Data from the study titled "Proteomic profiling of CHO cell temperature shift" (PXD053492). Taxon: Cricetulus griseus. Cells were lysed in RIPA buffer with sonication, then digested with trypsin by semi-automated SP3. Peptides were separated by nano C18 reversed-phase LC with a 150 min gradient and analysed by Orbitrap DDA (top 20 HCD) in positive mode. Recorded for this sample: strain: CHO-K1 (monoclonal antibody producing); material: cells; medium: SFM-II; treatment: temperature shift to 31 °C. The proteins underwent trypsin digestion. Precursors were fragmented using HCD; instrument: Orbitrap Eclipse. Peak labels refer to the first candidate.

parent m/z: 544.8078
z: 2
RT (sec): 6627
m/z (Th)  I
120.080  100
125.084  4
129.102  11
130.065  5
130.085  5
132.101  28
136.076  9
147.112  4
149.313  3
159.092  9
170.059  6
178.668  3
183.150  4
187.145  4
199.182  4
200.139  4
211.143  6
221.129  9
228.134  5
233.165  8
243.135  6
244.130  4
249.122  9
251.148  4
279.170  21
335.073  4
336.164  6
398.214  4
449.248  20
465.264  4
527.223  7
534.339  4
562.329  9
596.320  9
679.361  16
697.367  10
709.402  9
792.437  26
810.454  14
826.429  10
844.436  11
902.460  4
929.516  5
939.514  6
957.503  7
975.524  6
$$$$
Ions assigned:
ion	m/z
y1 +I	132.101
y2 +F	279.170
y8	975.524
b2 +IP	211.143
b4 +TH	449.248
b5 +L	562.329
b6 +F	709.402
b7 +T	810.454
b8 +F	957.503
b7-H2O	792.437
b8-H2O	939.514
a2	183.150
a5	534.339
a8	929.516
FT-CO internal	221.129
FT internal	249.122
HL internal	251.148
PTH internal	336.164
HLF internal	398.214
PTHLF internal	596.320
PTHLFT internal	697.367
imm F	120.080
Best hit: IPTHLFTFI
Chance of being right: 0.99
Elemental formula: C55H81N11O12
Calculated monoisotopic mass: 1087.6066 Da
Precursor error: -5.1 ppm
Backbone bonds with an ion: 7 of 8
Neutral mass: 1087.601 Da
Peptide ends: one end was not made by the enzyme